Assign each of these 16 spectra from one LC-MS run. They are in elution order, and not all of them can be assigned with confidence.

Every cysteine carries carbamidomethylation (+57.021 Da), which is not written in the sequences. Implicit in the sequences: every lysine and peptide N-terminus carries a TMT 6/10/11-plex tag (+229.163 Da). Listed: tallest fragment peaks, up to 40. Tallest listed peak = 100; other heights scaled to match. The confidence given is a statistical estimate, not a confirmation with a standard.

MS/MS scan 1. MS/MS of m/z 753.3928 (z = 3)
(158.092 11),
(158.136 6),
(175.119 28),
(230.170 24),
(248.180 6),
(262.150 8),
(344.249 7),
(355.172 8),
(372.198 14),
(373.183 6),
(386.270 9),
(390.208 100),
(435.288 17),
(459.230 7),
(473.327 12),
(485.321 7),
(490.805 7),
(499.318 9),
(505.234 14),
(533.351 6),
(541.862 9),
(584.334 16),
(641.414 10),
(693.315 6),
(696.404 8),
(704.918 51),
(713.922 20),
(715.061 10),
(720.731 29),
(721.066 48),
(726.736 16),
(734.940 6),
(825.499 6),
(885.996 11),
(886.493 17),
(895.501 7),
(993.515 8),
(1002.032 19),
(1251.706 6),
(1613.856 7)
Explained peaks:
mz,ion
175.119,y1
262.150,y2
390.208,y3
505.234,y4
386.270,b1
158.092,y1-NH3
372.198,y3-H2O
373.183,y3-NH3
435.288,b4-H2O++
499.318,b5-H2O++
734.940,b9-NH3++
885.996,b12-H3PO4++
720.731,precursor-H3PO4+++
230.170,cleaved tag
721.066,precursor-H3PO4+++ iso1
886.493,b12-H3PO4++ iso1
Matches:
1) RKGSQITQQST[+79.9663]N[+0.9840]QSR	0.35

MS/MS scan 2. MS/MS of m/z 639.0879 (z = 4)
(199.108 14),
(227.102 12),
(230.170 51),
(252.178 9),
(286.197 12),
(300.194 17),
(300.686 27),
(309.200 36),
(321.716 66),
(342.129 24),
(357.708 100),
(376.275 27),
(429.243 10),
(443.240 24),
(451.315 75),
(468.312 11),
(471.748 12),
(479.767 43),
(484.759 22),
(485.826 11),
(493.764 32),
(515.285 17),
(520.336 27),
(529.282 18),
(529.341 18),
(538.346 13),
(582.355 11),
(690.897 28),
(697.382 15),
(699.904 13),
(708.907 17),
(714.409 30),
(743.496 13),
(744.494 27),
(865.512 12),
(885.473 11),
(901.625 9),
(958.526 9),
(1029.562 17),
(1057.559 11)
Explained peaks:
mz,ion
376.275,y1
901.625,y4
451.315,y4++
538.346,y6++
708.907,y9++
300.194,b3++
714.409,b4
357.708,b4++
885.473,b6
443.240,b6++
485.826,y5-H2O++
529.341,y6-H2O++
699.904,y9-H2O++
468.312,b2-NH3
582.355,b3-NH3
697.382,b4-NH3
484.759,b7-H3PO4++
199.108,internal PE-CO
227.102,internal PE
342.129,internal PED
230.170,cleaved tag
Matches:
1) RVNN[+0.9840]GNT[+79.9663]APEDSSPAKK	0.70

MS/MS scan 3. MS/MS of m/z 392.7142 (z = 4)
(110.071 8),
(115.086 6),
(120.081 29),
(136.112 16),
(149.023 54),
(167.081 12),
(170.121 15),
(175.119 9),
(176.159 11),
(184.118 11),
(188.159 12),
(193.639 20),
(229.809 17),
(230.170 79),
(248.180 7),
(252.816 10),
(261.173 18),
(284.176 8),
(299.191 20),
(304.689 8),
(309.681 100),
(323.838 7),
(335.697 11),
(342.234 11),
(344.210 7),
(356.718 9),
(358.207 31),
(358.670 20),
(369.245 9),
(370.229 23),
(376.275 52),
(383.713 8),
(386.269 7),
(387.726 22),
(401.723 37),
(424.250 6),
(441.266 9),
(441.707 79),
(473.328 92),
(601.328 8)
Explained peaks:
mz,ion
376.275,y1
473.328,y2
386.269,b1
193.639,b1++
358.670,b3++
309.681,b3-H3PO4++
358.207,b4-H3PO4++
401.723,b5-H3PO4++
441.707,b5-H2O++
230.170,cleaved tag
Matches:
1) RYS[+79.9663]PSPPPK via the M+1 peak	0.70

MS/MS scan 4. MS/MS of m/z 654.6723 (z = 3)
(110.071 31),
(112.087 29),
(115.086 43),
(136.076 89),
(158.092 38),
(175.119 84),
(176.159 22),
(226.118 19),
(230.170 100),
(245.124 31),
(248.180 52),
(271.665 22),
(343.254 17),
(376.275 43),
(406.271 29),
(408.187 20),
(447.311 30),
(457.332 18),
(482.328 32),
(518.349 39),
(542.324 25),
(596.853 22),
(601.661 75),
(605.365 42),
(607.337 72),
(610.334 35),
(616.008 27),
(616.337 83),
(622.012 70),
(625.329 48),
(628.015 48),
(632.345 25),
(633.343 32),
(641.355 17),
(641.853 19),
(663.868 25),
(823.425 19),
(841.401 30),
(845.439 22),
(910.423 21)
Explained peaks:
mz,ion
175.119,y1
625.329,y5
841.401,y7
343.254,b1
158.092,y1-NH3
245.124,y2-NH3
408.187,y3-NH3
910.423,y8-H3PO4
482.328,b2-NH3
663.868,b10-H3PO4++
622.012,precursor-H3PO4+++
112.087,imm R-NH3
136.076,imm Y
230.170,cleaved tag
Matches:
1) LRPTRTS[+79.9663]SESIYSR	0.55
2) LRPTRT[+79.9663]SSESIYSR	0.15
3) LRPT[+79.9663]RTSSESIYSR	0.10
4) LRPTRTSS[+79.9663]ESIYSR	0.05

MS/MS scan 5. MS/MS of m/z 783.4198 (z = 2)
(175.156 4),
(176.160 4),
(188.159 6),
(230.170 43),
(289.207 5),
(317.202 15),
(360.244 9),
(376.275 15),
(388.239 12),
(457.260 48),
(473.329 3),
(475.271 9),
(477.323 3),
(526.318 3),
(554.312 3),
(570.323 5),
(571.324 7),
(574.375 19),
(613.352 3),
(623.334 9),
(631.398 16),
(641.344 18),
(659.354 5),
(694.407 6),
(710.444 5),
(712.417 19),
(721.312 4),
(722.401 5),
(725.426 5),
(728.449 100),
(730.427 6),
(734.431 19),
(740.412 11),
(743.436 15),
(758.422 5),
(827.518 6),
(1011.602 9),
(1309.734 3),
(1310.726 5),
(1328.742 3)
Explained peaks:
mz,ion
376.275,y1
477.323,y2
574.375,y3
631.398,y4
728.449,y5
827.518,y6
1011.602,y8
317.202,b1
388.239,b2
710.444,y5-H2O
457.260,b3-H3PO4
554.312,b4-H3PO4
641.344,b5-H3PO4
721.312,b5-H2O
740.412,b6-H3PO4
289.207,a1
360.244,a2
734.431,precursor-H3PO4++
230.170,cleaved tag
Matches:
1) SAS[+79.9663]PSVPGPTK	0.98
Mods: phosphorylation on S3
Share of listed intensity explained: 74%

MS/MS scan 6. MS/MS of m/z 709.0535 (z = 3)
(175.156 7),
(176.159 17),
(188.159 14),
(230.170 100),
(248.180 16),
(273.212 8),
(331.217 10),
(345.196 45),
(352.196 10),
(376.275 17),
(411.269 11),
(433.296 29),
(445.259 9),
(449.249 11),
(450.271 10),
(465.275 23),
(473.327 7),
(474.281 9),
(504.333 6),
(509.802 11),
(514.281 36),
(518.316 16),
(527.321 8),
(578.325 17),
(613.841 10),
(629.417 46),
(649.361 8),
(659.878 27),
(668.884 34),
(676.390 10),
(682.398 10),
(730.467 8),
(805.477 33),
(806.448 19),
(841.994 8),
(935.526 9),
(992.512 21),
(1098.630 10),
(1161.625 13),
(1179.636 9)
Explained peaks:
mz,ion
376.275,y1
433.296,y2
629.417,y4
730.467,y5
1098.630,y9
345.196,b1
841.994,y13-H3PO4++
465.275,b5-H3PO4++
578.325,b7-H3PO4++
613.841,b8-H3PO4++
649.361,b9-H3PO4++
676.390,precursor-H3PO4+++
230.170,cleaved tag
Matches:
1) N[+0.9840]GT[+79.9663]KSPEAATPVGK	0.80

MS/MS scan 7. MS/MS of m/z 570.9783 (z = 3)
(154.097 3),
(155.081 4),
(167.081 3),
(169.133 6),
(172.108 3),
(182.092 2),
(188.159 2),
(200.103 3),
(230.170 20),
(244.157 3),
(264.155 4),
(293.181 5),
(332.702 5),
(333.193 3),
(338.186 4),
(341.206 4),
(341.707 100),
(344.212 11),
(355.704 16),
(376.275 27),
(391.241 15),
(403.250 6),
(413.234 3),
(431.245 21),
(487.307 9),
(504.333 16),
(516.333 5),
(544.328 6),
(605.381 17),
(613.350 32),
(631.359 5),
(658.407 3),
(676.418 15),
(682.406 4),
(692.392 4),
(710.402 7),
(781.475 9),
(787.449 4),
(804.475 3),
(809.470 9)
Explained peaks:
mz,ion
376.275,y1
504.333,y2
605.381,y3
676.418,y4
804.475,y5
344.212,b1
431.245,b2
544.328,b3
487.307,y2-NH3
244.157,y2-NH3++
658.407,y4-H2O
787.449,y5-NH3
413.234,b2-H2O
613.350,b4-H3PO4
710.402,b5-H3PO4
809.470,b6-H3PO4
403.250,a2
516.333,a3
172.108,internal QA-CO
200.103,internal QA
230.170,cleaved tag
Matches:
1) NSLS[+79.9663]PVQATQK	0.99
Mods: phosphorylation on S4
Share of listed intensity explained: 53%

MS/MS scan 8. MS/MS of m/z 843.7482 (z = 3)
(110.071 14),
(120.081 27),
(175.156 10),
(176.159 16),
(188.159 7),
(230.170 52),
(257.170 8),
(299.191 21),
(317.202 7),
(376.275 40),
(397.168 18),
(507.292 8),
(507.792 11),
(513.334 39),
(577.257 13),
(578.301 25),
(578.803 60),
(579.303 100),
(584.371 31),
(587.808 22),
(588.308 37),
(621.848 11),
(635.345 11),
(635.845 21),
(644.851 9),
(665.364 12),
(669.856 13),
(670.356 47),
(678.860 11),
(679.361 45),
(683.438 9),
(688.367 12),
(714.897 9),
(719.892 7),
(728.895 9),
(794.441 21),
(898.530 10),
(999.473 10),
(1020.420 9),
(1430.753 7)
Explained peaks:
mz,ion
376.275,y1
513.334,y2
257.170,y2++
584.371,y3
683.438,y4
898.530,y7
397.168,b1
577.257,b3-H2O
1020.420,b8-NH3
110.071,imm H
120.081,imm F
230.170,cleaved tag
Matches:
1) S[+79.9663]PTGPSNSFLANM[+15.9949]GGTVAHK via the M+2 peak	0.85
Mods: phosphorylation on S1 and oxidation on M13
Share of listed intensity explained: 32%

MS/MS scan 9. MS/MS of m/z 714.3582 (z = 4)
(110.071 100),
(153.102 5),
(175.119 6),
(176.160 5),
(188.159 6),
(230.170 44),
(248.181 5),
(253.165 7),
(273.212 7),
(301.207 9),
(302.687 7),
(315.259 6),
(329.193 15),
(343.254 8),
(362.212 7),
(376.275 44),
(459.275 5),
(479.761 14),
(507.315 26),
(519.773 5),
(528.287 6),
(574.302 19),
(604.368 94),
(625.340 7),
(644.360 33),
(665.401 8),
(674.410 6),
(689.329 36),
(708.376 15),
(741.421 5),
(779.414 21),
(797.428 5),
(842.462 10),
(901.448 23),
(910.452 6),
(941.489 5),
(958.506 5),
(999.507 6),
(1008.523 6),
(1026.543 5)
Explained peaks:
mz,ion
376.275,y1
507.315,y2
604.368,y3
302.687,y3++
741.421,y4
301.207,b1
459.275,b3
574.302,b4
689.329,b5
958.506,b7
479.761,b7++
528.287,b8++
625.340,b10++
941.489,b7-NH3
519.773,b8-NH3++
708.376,b12-H3PO4++
901.448,b16-H3PO4++
1008.523,b18-H3PO4++
273.212,a1
110.071,imm H
230.170,cleaved tag
Matches:
1) ATGN[+0.9840]DLRPPPPS[+79.9663]PSSDLTHPMK	0.75

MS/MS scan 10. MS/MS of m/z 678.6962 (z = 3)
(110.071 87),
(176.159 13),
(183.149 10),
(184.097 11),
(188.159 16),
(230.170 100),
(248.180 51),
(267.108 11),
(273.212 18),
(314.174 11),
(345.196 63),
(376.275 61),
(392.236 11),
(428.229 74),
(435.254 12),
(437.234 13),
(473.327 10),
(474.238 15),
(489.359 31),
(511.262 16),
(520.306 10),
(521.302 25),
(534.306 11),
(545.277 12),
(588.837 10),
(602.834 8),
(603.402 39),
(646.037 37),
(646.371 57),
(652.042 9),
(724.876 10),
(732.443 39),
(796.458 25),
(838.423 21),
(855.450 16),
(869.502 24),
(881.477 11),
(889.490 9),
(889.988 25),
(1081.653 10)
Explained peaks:
mz,ion
376.275,y1
489.359,y2
603.402,y3
732.443,y4
869.502,y5
435.254,y5++
1081.653,y7
345.196,b1
796.458,y12-H3PO4++
314.174,b4-H3PO4++
855.450,b6-H3PO4
428.229,b6-H3PO4++
534.306,b8-H3PO4++
602.834,b9-H3PO4++
646.037,precursor-H3PO4+++
267.108,internal HE
110.071,imm H
230.170,cleaved tag
646.371,precursor-H3PO4+++ iso1
Matches:
1) N[+0.9840]GS[+79.9663]RLDIVHENLK	0.90
Mods: deamidation on N1 and phosphorylation on S3
Share of listed intensity explained: 69%

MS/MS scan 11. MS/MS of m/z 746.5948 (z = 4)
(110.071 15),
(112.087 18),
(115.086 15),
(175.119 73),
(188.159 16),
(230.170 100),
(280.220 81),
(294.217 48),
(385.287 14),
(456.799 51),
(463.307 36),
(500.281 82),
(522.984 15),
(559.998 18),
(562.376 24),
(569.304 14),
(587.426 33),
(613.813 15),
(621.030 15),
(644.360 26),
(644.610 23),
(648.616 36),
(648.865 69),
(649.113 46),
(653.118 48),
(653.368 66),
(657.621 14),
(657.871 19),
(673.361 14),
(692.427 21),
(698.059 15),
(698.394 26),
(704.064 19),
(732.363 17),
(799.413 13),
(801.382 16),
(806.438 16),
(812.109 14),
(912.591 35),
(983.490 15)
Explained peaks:
mz,ion
175.119,y1
500.281,y4
587.426,b1
294.217,b1++
912.591,b4
456.799,b4++
692.427,b8++
569.304,y5-H3PO4
732.363,y6-H3PO4
112.087,imm R-NH3
230.170,cleaved tag
Matches:
1) KPIDSLRDS[+79.9663]RS[+79.9663]LS[+79.9663]YS[+79.9663]PVER	0.45
2) KPIDS[+79.9663]LRDS[+79.9663]RSLS[+79.9663]YS[+79.9663]PVER	0.10
3) KPIDS[+79.9663]LRDSRS[+79.9663]LS[+79.9663]YS[+79.9663]PVER	0.10
4) KPIDS[+79.9663]LRDS[+79.9663]RS[+79.9663]LSYS[+79.9663]PVER	0.05

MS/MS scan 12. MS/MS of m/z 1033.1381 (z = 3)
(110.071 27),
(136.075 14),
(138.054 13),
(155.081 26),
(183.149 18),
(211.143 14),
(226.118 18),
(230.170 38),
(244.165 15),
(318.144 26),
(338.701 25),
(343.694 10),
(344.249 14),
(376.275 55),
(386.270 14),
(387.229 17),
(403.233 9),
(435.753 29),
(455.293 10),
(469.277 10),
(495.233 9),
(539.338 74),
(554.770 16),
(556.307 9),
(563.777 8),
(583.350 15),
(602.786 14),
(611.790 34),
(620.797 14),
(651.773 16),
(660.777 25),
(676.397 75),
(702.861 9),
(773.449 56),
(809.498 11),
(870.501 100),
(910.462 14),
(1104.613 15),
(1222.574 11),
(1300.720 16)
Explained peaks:
mz,ion
376.275,y1
539.338,y2
676.397,y3
338.701,y3++
773.449,y4
387.229,y4++
870.501,y5
435.753,y5++
1300.720,y9
386.270,b1
455.293,b2-H3PO4
583.350,b3-H3PO4
155.081,internal PG
183.149,internal PL-CO
211.143,internal PL
226.118,internal APG
318.144,internal PGY
495.233,internal PPHY
110.071,imm H
136.075,imm Y
230.170,cleaved tag
Matches:
1) RS[+79.9663]QS[+79.9663]S[+79.9663]SQGDNPLAPGYLPPHYK	0.25
2) RS[+79.9663]QSS[+79.9663]S[+79.9663]QGDNPLAPGYLPPHYK	0.25
3) RS[+79.9663]QS[+79.9663]SS[+79.9663]QGDNPLAPGYLPPHYK	0.20
4) RSQS[+79.9663]S[+79.9663]S[+79.9663]QGDNPLAPGYLPPHYK	0.10

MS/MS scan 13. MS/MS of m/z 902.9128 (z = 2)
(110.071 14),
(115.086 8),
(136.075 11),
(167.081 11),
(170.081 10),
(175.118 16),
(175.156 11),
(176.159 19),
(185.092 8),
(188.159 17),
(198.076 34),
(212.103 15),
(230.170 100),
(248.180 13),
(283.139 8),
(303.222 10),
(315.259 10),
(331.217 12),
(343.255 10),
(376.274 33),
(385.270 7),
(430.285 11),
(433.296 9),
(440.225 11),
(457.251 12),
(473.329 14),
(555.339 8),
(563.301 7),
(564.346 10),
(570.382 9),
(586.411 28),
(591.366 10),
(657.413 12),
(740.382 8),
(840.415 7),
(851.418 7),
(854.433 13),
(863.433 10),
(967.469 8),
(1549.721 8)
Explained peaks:
mz,ion
175.118,y1
457.251,y4
740.382,y6
331.217,b1
440.225,y4-NH3
851.418,y7-NH3
563.301,b3-H3PO4
967.469,b6-H3PO4
303.222,a1
136.075,imm Y
230.170,cleaved tag
Matches:
1) TYS[+79.9663]FEQPWPNAR	0.80

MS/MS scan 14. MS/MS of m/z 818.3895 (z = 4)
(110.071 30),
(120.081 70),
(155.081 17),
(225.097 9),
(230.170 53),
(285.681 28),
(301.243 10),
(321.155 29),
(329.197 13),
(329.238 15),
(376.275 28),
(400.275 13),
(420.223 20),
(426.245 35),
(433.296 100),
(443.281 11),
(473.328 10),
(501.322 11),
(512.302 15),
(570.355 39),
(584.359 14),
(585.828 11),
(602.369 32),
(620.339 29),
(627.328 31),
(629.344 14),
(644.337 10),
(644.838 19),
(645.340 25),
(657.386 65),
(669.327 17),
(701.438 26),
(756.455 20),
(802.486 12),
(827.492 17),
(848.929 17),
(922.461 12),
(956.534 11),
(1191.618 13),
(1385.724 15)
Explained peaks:
mz,ion
376.275,y1
433.296,y2
570.355,y3
285.681,y3++
657.386,y4
329.197,y4++
756.455,y5
827.492,y6
956.534,y7
329.238,b1
443.281,b2
645.340,b4
512.302,b3-H2O
627.328,b4-H2O
585.828,b7-H2O++
629.344,b8-H3PO4++
669.327,b8-H2O++
301.243,a1
155.081,internal PG
225.097,internal SH
110.071,imm H
120.081,imm F
230.170,cleaved tag
Matches:
1) VNSN[+0.9840]GKES[+79.9663]PGS[+79.9663]SEFFQEAVSHGK	0.90
Mods: deamidation on N4, phosphorylation on S8 and phosphorylation on S11
Share of listed intensity explained: 67%

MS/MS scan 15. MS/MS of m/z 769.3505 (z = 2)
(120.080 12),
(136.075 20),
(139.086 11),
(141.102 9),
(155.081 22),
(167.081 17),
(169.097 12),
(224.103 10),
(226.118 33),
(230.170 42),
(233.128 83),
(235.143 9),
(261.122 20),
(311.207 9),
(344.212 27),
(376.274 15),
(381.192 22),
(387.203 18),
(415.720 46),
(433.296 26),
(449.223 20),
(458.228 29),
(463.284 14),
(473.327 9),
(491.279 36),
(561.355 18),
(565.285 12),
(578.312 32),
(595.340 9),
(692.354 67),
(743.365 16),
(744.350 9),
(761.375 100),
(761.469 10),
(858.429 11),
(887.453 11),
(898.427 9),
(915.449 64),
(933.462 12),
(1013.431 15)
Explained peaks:
mz,ion
344.212,b1
491.279,b2
578.312,b3
692.354,b4
1013.431,b7
761.375,b5-H3PO4
858.429,b6-H3PO4
915.449,b7-H3PO4
463.284,a2
155.081,internal PG
233.128,internal PY-CO
261.122,internal PY
120.080,imm F
136.075,imm Y
230.170,cleaved tag
Matches:
1) NFSNS[+79.9663]PGPYVF	0.99
Mods: phosphorylation on S5
Share of listed intensity explained: 59%

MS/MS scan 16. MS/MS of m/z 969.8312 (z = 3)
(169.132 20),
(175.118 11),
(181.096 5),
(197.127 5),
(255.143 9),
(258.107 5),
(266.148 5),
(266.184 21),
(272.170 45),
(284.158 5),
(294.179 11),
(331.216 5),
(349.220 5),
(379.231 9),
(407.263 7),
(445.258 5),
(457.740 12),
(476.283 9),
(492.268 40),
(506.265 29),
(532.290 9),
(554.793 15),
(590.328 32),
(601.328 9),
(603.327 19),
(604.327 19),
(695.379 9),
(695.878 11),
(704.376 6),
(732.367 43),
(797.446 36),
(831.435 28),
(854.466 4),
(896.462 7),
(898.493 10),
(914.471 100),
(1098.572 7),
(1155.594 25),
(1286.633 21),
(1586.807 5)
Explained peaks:
mz,ion
175.118,y1
272.170,y2
601.328,y5
797.446,y7
898.493,y8
1098.572,y10
1155.594,y11
331.216,b1
445.258,b2
532.290,b3
603.327,b4
732.367,b5
831.435,b6
255.143,y2-NH3
914.471,b7-H3PO4
1586.807,b13-H2O
704.376,a5
169.132,internal PV-CO
197.127,internal PV
258.107,internal GEA
266.148,internal PVS-H2O
284.158,internal PVS
294.179,internal PPV
407.263,internal PPVL
604.327,b4 iso1
Matches:
1) TNSAEVT[+79.9663]PPVLSVM[+15.9949]GEATPVSIEPR via the M+1 peak	0.90
Mods: phosphorylation on T7 and oxidation on M14
Share of listed intensity explained: 66%

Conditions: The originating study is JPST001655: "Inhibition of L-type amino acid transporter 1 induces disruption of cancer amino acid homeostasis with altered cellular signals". Sample species: Homo sapiens. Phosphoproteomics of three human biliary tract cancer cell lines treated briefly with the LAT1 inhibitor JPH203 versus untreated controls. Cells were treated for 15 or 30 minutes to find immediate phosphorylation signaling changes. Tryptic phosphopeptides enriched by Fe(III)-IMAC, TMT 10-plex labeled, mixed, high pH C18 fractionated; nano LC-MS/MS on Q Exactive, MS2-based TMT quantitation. The digesting enzyme was trypsin. The mass spectrometer used for acquisition was Q Exactive.